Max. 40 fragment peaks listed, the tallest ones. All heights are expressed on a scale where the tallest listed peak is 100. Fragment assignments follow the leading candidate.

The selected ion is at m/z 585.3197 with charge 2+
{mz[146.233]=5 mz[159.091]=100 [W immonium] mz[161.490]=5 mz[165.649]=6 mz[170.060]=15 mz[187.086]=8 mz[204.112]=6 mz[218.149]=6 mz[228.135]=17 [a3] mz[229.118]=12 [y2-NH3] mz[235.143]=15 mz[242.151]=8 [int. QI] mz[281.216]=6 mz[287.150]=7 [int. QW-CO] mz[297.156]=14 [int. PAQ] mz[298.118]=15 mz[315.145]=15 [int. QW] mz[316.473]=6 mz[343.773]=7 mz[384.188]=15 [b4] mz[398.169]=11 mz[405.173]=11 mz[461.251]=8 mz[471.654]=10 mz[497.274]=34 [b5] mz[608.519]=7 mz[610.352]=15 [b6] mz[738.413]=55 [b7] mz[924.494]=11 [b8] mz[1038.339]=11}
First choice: SPAQILQWQV, probability 99%
Explained intensity: 66%
Bonds covered: 5 of 9
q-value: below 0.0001
Source protein: Kappa-casein (CSN3, P02668)
Position in protein: 90-99

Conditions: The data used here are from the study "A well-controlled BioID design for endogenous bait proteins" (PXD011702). Sample from Homo sapiens. Recorded for this sample: strain: HCT116; material: cells; treatment: doxorubicin and biotin; dose: doxorubicin 1 µM; biotin 50 µM; time: 24 h; medium: McCoy's 5A with dialyzed FBS; extract: streptavidin enrichment of biotinylated proteins. Cleaved with trypsin. Spectra from Q Exactive. Multiply charged fragments may be listed at their singly charged m/z, since the data were charge-deconvoluted.